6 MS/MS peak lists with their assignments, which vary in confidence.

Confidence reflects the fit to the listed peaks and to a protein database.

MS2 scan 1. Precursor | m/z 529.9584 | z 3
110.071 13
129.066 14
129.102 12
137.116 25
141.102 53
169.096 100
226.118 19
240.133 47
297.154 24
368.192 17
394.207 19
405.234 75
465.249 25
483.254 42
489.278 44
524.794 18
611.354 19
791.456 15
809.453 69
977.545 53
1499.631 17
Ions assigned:
110.071,immonium H
129.066,b2
129.102,y1-H2O
141.102,int(AP-CO)
169.096,int(AP)
226.118,b3
240.133,int(APA)
297.154,b4
368.192,b5
405.234,y7++
483.254,int(PAAATA)
489.278,y9++
524.794,y10++
611.354,y5
791.456,y7-H2O
809.453,y7
977.545,y9
Candidate peptides: {"GAPAAATAPAPTAH(cam)KAK": "50%", "GAPAAATAPAPTAHK(cam)AK": "20%", "anything else": "30%"}
Too few site-determining ions to place the modification firmly.

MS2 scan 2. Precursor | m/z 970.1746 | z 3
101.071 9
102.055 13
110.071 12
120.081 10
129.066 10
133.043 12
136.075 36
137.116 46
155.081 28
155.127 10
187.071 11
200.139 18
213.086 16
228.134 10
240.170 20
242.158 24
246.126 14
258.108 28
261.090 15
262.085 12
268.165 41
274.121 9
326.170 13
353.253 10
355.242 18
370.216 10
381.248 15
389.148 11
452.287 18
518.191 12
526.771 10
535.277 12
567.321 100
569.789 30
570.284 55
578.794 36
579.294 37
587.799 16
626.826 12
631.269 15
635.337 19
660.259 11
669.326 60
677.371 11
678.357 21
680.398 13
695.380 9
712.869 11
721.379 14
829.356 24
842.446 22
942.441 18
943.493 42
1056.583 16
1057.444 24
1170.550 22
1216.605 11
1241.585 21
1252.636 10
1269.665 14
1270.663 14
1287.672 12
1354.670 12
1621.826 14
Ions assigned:
101.071,a1
110.071,immonium H
133.043,immonium C(cam)
137.116,y1-H2O
155.127,y1
200.139,a2
228.134,b2
268.165,int(IPG)
370.216,y3
381.248,int(IPGI)
389.148,int(DLC(cam))
452.287,int(PGILA)
535.277,b11-H2O++
578.794,b12-H2O++
579.294,b12-H2O++ isotope
587.799,b12++
635.337,b13-H2O++
669.326,y6
712.869,b15-NH3++
721.379,b15++
829.356,y7
942.441,y8
1170.550,y10
1241.585,y11
1269.665,b13-H2O
1270.663,b13-H2O isotope
1287.672,b13
1354.670,y12
1621.826,y15
Candidate peptides: {"QVASHVGLHSASIPGILALDLC(cam)PSDTNK(+8)": "90%"}
Precursor error: +0.5 ppm
Bonds covered: 12 of 27
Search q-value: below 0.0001
Protein's organism: Homo sapiens

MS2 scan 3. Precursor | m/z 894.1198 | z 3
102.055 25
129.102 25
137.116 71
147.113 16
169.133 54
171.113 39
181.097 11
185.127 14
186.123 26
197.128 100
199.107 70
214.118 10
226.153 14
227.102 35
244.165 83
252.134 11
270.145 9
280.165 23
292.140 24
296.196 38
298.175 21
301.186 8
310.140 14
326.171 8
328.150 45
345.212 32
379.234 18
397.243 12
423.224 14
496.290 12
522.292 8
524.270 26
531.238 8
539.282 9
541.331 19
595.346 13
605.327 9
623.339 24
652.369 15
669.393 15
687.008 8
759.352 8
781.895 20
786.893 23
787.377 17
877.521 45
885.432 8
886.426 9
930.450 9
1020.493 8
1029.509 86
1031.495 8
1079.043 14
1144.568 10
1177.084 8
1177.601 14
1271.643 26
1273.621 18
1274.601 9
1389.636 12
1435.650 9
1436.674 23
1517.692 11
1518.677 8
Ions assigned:
102.055,immonium E
129.102,y1-H2O
147.113,y1
169.133,int(PV-CO)
171.113,a2
181.097,b2-H2O
197.128,int(PV)
199.107,b2
226.153,y2-H2O
227.102,int(PE)
244.165,y2
252.134,int(PTA-H2O)
270.145,int(PTA)
280.165,int(VPT-H2O)
292.140,int(PH(cam))
296.196,int(PVV)
298.175,int(VPT)
310.140,b3-H2O
326.171,int(EPV)
328.150,b3
345.212,y3
397.243,int(VVPT)
423.224,int(PEPV)
522.292,int(PEPVV)
524.270,b5
541.331,y5
595.346,a6
605.327,b6-H2O
623.339,b6
652.369,y6-NH3
669.393,y6
781.895,y14++
886.426,y16-NH3++
930.450,y17++
1029.509,y19++
1079.043,y20++
1271.643,y12
Candidate peptides: {"TPEPVVPTAPEPH(cam)PTTSTDQPVTPK": "70%", "anything else": "30%"}

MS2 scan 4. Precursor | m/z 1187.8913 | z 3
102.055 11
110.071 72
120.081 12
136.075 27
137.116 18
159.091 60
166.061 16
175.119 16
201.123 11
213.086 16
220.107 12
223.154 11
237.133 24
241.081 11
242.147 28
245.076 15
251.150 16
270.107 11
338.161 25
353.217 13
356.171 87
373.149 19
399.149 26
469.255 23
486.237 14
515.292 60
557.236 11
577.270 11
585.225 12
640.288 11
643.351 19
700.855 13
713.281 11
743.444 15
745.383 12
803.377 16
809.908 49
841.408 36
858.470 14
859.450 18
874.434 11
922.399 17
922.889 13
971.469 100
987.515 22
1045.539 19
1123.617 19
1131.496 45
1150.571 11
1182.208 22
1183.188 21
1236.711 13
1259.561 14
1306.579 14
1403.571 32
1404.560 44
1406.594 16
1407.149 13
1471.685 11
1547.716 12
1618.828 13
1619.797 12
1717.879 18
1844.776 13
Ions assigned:
102.055,immonium E
110.071,immonium H
120.081,immonium F
136.075,immonium Y
159.091,immonium W
175.119,y1
213.086,int(PD)
223.154,int(HL-CO)
251.150,int(HL)
270.107,int(PDG)
338.161,b3-H2O
356.171,b3
373.149,int(GEW)
399.149,int(PDGE)
469.255,b4
486.237,y9++
515.292,y5
585.225,int(PDGEW)
643.351,y6
745.383,b12++
803.377,y7
809.908,b13++
859.450,b14++
874.434,y8
922.399,y16++
971.469,y9
1045.539,b8
1131.496,y10
1259.561,y11
1618.828,b13
1717.879,b14
Candidate peptides: {"AFHLFC(cam)LRPALYEVPDGEWQC(cam)PAC(cam)QPATAR isolated at M+1": "80%", "anything else": "20%"}

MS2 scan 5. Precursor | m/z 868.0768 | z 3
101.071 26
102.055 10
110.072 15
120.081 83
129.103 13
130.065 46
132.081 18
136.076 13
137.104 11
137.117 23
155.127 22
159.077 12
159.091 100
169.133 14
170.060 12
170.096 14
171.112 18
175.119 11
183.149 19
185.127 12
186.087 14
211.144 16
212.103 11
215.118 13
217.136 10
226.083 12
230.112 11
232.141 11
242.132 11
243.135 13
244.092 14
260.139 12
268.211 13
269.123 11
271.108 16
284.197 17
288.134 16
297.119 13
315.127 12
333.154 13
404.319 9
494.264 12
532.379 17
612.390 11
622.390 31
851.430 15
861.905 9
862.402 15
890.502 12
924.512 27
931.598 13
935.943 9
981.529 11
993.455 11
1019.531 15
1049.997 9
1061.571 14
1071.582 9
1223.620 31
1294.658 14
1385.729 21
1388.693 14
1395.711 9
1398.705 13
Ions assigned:
101.071,immonium Q
102.055,immonium E
120.081,immonium F
137.117,y1-H2O
155.127,y1
159.091,immonium W
212.103,int(TAG-H2O)
230.112,int(TAG)
260.139,a2
268.211,y2
288.134,b2
333.154,int(QFG)
404.319,y3
532.379,y4
862.402,p-NH3+++
1019.531,y8
1223.620,y10
1294.658,y11
1395.711,y12
Candidate peptides: {"WTGTQFGQWDTAGFENEDQK(+8)LK(+8)": "90%"}
Precursor error: -0.8 ppm
Bonds covered: 9 of 21
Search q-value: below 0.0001
Protein's organism: Homo sapiens

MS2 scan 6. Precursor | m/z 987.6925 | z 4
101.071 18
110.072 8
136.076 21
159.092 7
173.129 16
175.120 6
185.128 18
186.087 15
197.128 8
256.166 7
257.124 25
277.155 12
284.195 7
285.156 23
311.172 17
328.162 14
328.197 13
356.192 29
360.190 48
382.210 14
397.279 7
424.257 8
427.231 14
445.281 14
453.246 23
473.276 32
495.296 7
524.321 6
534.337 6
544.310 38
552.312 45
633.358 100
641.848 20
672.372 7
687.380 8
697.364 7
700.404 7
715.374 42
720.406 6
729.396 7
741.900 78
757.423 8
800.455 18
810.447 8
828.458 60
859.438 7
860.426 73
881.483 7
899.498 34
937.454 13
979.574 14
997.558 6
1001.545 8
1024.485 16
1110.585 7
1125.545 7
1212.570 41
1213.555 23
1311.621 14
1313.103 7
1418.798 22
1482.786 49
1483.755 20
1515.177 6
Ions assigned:
101.071,immonium Q
110.072,immonium H
136.076,immonium Y
159.092,immonium W
185.128,y1
284.195,y2
285.156,b3
328.197,a4
356.192,b4
397.279,y3
427.231,b5
534.337,y4
720.406,y6
937.454,y8
1024.485,y9
1125.545,y10
1212.570,y11
1311.621,y12
1313.103,y25++
Candidate peptides: {"VGQAALYGC(cam)GC(cam)WAENTGAHNPYSTAVSTSGC(cam)GEHLVR(+10)": "90%"}
Precursor error: -1.0 ppm
Bonds covered: 14 of 36
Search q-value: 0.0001
Protein's organism: Homo sapiens

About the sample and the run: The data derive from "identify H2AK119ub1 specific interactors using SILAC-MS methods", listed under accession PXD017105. Organism: Homo sapiens. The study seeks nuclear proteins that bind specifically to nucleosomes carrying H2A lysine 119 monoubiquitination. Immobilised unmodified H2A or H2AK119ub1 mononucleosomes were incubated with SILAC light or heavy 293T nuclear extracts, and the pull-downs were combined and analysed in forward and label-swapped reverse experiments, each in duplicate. Sample details: strain: HEK293T; material: nuclear extract pull-down; extract: mononucleosome pull-down, in-gel digest; bait: H2AK119ub1 mononucleosome and unmodified H2A mononucleosome mixed. The digesting enzyme was trypsin. Instrument used: Q Exactive. Fragmentation used: HCD.